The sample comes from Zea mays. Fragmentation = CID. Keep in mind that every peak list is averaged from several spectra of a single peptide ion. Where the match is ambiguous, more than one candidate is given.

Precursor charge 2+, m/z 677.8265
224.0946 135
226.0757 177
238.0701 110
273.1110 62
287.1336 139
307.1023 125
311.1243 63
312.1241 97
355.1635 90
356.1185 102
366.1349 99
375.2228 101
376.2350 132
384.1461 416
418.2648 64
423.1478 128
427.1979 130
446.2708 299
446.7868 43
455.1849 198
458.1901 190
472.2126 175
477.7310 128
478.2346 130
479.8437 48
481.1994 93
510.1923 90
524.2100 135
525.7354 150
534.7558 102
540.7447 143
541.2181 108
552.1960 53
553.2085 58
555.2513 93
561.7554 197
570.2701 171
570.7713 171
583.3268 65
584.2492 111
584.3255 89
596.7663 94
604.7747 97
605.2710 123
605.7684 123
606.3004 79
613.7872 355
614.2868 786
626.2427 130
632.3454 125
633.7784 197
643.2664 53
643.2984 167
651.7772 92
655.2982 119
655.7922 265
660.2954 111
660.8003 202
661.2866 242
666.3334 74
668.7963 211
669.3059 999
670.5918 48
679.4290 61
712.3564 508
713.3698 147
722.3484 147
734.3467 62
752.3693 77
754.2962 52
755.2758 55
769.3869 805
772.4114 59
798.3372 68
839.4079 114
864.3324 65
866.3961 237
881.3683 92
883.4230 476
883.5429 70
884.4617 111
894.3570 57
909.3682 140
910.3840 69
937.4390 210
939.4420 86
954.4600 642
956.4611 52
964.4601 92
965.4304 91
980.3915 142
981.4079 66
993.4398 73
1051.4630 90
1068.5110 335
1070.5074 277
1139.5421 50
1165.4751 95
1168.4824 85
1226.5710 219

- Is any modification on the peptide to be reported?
  No, none.

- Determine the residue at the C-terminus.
  That is arginine (R).

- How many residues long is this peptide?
  Peptide length = 14 residues.

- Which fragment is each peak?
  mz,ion
375.2228,y3 +TVR
446.2708,y4 +A
583.3268,y5 +H
712.3564,y6 +E
769.3869,y7 +G
883.4230,y8 +N
954.4600,y9 +A
477.7310,y9(2+)
1068.5110,y10 +N
534.7558,y10(2+)
1139.5421,y11 +A
570.2701,y11(2+)
1226.5710,y12 +S
613.7872,y12(2+)
287.1336,b4
472.2126,b6 +NA
643.2664,b8 +NG
909.3682,b10 +EH
455.1849,b10(2+)
980.3915,b11 +A
541.2181,b12(2+) +T
752.3693,y7-17
866.3961,y8-17
937.4390,y9-17
1051.4630,y10-17
525.7354,y10-18(2+)
561.7554,y11-17(2+)
604.7747,y12-18(2+)
605.2710,y12-17(2+)
384.1461,b5-17
626.2427,b8-17
754.2962,b9-18
755.2758,b9-17
881.3683,a10
668.7963,prec-18(2+)
669.3059,prec-17(2+)
273.1110,SAN internal
478.2346,y9(2+)+i
570.7713,y11(2+)+i
605.7684,y12-17(2+)+i
713.3698,y6+i
910.3840,b10+i
981.4079,b11+i

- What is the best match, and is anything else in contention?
  GASANANGEHATVR 0.99

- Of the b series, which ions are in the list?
  b4, b6, b8, b10, b11 and b12.

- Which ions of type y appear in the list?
  y3, y4, y5, y6, y7, y8, y9, y10, y11 and y12.

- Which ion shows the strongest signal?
  m/z 669.3059: prec-17(2+), the whole peptide after loss of ammonia.